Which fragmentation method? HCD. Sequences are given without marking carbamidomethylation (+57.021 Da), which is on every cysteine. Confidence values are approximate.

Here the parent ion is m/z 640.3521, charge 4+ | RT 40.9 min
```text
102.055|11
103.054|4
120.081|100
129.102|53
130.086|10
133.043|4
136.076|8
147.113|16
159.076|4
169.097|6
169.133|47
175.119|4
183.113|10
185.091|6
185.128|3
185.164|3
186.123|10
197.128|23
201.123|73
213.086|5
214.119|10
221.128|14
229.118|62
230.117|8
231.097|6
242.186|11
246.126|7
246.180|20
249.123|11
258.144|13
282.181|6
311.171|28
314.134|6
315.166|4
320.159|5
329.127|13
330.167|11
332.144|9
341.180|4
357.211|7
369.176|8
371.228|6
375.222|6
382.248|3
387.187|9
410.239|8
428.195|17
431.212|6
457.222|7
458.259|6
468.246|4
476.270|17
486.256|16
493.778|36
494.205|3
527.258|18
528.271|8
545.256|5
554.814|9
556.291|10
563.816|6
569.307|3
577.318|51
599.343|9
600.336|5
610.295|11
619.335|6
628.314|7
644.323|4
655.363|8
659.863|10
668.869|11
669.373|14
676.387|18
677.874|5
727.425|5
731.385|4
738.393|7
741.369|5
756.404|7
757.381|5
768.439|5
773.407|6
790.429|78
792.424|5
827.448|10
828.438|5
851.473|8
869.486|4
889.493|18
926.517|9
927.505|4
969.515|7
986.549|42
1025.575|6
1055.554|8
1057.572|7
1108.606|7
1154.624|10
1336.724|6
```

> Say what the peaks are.
147.113	y1
246.180	y2
375.222	y3
476.270	y4
577.318	y5
676.387	y6
790.429	y7
889.493	y8
986.549	y9
493.778	y9++
229.118	b2
330.167	b3
387.187	b4
486.256	b5
599.343	b6
1055.554	b10
1154.624	b11
677.874	b13++
129.102	y1-H2O
130.086	y1-NH3
357.211	y3-H2O
458.259	y4-H2O
773.407	y7-NH3
969.515	y9-NH3
369.176	b4-H2O
468.246	b5-H2O
569.307	b11-NH3++
1336.724	b13-H2O
668.869	b13-H2O++
201.123	a2
159.076	internal-TG
169.097	internal-AP
169.133	internal-PV-CO
186.123	internal-VN-CO
197.128	internal-PV
213.086	internal-ET-H2O
214.119	internal-VN
221.128	internal-TF-CO
231.097	internal-ET
249.123	internal-TF
258.144	internal-TGV
311.171	internal-PVN
314.134	internal-TTE-H2O
315.166	internal-NVT
320.159	internal-TFA
332.144	internal-TTE
371.228	internal-TGVL
410.239	internal-PVNV
431.212	internal-VTTE
457.222	internal-K(carb)PGM
102.055	immonium E
120.081	immonium F
669.373	b13-H2O++ isotope

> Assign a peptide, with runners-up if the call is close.
VETGVLK(carb)PGMVVTFAPVNVTTEVK
Conf.: 0.99